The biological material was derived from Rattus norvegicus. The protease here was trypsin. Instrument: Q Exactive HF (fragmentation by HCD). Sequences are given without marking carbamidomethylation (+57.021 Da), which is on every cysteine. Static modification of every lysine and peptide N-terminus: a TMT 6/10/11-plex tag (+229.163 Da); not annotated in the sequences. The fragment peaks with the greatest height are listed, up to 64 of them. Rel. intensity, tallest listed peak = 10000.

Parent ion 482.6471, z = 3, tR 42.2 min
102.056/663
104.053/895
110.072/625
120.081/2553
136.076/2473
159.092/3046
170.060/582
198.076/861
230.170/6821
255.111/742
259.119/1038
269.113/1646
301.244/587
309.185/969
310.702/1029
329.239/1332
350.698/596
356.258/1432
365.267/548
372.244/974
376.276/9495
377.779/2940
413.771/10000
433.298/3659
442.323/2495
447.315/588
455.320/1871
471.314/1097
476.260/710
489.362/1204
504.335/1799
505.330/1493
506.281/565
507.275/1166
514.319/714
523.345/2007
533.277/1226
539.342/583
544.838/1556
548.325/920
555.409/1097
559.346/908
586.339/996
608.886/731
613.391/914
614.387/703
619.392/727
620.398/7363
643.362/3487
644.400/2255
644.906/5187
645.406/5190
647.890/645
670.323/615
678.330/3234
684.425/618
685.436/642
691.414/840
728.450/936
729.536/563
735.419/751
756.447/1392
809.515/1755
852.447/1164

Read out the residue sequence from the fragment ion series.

The 3+ precursor ion, m/z 482.6471, has neutral mass 1444.919 Da.

y-ion ladder, read starting at the C-terminus, from H2O plus a proton (19.018):
y1 376.276: +357.258 = K(+229.16)
y2 523.345: +147.069 = F
y3 620.398: +97.053 = P
y4 735.419: +115.021 = D
Mass difference, last y ion to MH+: 710.51 = a gap (residues unknown)

For the b series, read from the N-terminus and start from a proton (1.007):
b1 329.239: +328.232 = V with the terminal +229.16
b2 442.323: +113.084 = L/I
b3 555.409: +113.086 = L/I

Between the cleavages of b 555.409 and y 735.419, by the precursor mass: 156.11 = R

Spectrum assigned to VIIRDPFK (calc. 1444.917 Da). These steps cannot tell L from I.

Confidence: very strong
Fragment assignments: Imm-F 120.081, tag ion 230.170, a1 301.244, y3(2+) 310.702, b1 329.239, b4(2+) 356.258, y1 376.276, b5(2+) 413.771, b2 442.323, y2 523.345, b3 555.409, y7(2+) 559.346, y3 620.398, y4 735.419, b5-17 809.515